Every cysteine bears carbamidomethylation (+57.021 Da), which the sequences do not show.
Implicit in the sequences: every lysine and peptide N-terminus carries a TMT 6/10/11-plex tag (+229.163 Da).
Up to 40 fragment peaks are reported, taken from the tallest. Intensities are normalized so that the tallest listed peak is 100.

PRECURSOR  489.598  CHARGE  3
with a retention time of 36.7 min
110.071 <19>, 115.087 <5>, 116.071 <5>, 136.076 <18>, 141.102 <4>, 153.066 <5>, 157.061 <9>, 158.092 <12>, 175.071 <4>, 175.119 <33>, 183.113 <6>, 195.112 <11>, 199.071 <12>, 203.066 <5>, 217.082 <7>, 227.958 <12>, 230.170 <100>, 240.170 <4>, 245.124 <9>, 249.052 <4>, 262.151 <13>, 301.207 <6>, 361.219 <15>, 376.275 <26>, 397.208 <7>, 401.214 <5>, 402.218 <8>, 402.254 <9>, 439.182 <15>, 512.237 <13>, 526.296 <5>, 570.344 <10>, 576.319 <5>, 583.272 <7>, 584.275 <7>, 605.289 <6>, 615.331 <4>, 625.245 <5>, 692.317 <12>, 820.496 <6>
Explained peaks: 175.119 is y1 +R | 401.214 is y3 +PE | 301.207 is b1 +A | 402.254 is b2 +T | 570.344 is b4 +PA | 158.092 is y1-17 | 230.170 is tag ion
Proposed sequence: ATPAPAQAEPER
Confidence: 0.90
Modifications: only the fixed ones
Formula: C60[13C]4H104N17[15N]O21
Intensity explained: 37%
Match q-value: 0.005
Precursor neutral mass: 1465.772 Da
Residues whose order the peaks leave open: P3-A4, P5-E9, P10-E11

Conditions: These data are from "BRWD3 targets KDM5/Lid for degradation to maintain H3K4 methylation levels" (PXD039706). The sample originates from Drosophila melanogaster. For digestion, trypsin was used. Run on Orbitrap Fusion, fragmented with HCD.